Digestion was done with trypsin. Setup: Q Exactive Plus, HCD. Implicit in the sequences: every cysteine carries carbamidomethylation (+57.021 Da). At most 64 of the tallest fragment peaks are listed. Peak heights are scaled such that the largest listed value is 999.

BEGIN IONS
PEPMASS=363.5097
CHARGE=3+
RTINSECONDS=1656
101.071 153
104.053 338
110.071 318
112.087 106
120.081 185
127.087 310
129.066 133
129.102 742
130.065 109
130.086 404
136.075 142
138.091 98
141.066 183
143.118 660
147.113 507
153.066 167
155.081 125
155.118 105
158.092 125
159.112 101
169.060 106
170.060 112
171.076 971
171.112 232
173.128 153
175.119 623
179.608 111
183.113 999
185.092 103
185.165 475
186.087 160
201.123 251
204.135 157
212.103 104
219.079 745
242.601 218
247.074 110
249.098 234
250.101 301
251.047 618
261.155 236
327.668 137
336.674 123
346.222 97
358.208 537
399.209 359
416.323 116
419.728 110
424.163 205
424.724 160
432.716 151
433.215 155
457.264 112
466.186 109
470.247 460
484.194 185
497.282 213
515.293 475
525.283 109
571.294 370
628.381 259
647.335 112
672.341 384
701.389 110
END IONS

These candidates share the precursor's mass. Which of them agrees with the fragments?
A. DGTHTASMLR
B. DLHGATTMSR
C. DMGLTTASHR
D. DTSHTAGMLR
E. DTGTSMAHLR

Selected: C, DMGLTTASHR.

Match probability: 99%
Peak assignments: M immonium at 104.05; H immonium at 110.07; R-NH3 immonium at 112.09; y1-NH3 at 158.09; y1 at 175.12; a2 at 219.08; b2 at 247.07; y6-H2O^2 at 327.67; y6^2 at 336.67; y3 at 399.21; y4 at 470.25; y5 at 571.29; y6 at 672.34